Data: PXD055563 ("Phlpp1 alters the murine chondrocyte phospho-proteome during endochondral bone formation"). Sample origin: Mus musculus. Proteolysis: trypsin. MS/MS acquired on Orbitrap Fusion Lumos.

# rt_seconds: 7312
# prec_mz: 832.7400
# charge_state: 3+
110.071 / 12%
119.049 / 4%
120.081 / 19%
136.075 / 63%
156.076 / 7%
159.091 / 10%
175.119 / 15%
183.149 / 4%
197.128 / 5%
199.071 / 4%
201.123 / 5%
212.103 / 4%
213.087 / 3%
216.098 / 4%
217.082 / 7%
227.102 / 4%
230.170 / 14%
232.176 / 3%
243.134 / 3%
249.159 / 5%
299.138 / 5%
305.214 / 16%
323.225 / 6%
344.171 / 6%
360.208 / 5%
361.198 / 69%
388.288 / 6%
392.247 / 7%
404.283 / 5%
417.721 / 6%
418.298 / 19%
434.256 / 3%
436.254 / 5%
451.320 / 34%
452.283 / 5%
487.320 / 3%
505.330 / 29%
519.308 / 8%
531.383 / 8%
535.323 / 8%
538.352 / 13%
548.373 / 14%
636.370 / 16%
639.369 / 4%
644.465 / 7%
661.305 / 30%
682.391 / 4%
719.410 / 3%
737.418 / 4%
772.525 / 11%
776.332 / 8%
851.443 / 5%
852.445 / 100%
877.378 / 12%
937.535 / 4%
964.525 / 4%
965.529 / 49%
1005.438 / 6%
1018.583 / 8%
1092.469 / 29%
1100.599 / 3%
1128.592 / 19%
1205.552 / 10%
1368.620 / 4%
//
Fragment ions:
y1 +R 175.119
y2 +W 361.198
y6 661.305
y7 +D 776.332
y8 +T 877.378
y9 +Q 1005.438
y10 +S 1092.469
y11 +L 1205.552
y12 +Y 1368.620
b1 +(tmtpro)-S 392.247
b2 +I 505.330
b3 +M 636.370
b4 +T 737.418
b5 +D 852.445
b6 +L 965.529
b7 +Y 1128.592
y2-NH3 344.171
b2-H2O 487.320
b4-H2O 719.410
a6 937.535
a7 1100.599
int(TD-H2O) 199.071
int(LS) 201.123
int(SQ) 216.098
int(TD) 217.082
imm Y 136.075
imm W 159.091
whole tag 305.214
Peptide candidates:
1) (tmtpro)-SIMTDLYYLSQTDGAGDWR - secure, 99%
Calculated monoisotopic mass: 2495.1963 Da
Matched intensity: 66%
Backbone bonds with an ion: 15 of 18
Taxon: Mus musculus
Observed mass: 2495.198 Da
Order not shown by the fragments: G14-D17